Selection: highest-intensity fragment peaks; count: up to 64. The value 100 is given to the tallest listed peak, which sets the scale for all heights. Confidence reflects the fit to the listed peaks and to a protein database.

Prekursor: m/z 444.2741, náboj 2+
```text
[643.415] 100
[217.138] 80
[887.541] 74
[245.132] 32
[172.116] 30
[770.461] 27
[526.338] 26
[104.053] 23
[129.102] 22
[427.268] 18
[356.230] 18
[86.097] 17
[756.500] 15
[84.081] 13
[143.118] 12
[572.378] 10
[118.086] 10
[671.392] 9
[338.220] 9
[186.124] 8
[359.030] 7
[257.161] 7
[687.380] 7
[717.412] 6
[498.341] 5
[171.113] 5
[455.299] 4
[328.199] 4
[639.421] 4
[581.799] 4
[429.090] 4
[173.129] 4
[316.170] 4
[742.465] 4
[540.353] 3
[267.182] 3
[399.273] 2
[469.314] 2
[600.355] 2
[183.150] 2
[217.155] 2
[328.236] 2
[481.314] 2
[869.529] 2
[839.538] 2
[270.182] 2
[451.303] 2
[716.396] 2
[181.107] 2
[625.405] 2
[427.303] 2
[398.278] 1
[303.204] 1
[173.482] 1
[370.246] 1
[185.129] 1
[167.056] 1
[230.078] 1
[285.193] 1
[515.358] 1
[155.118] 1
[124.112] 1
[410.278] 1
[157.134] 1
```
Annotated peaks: [(643.415, "y7"), (217.138, "a2"), (887.541, "prec"), (245.132, "b2"), (770.461, "b8"), (104.053, "imm M"), (356.230, "int(AGKV)"), (86.097, "imm L/I"), (756.500, "y8"), (84.081, "imm K-NH3"), (143.118, "int(VA-CO)"), (572.378, "y6"), (118.086, "y1"), (671.392, "b7"), (186.124, "int(GK)"), (257.161, "int(AGK)"), (171.113, "int(VA)"), (316.170, "b3"), (742.465, "a8"), (600.355, "b6"), (217.155, "y2"), (270.182, "y3-H2O"), (398.278, "int(KVAV)"), (370.246, "int(IAGK)"), (185.129, "int(IA)"), (285.193, "int(GKV)"), (515.358, "y5"), (157.134, "int(IA-CO)")]
Proposed sequence: MIAGKVAVV (99%)
Calculated mass: 886.5310 Da; Precursor mass error: +3.0 ppm; Share of listed intensity explained: 71%; Cleavages seen: 7 of 8; Organism: Homo sapiens; Order not fixed by the main ion series: K5-V6

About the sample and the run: The sample was taken from Homo sapiens. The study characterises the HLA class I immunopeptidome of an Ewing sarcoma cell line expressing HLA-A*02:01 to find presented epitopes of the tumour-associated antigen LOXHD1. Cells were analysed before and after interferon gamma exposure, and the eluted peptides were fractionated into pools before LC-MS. Conditions of this sample: run type: fraction series; strain: SK-N-MC expressing HLA-A*02:01; material: cells; health: Ewing sarcoma; treatment: untreated; extract: HLA class I peptides (bb7.2 immunoprecipitation); fraction: 7. Which protease was used? None; the peptides were measured undigested. Mass spectrometer used: Orbitrap Fusion.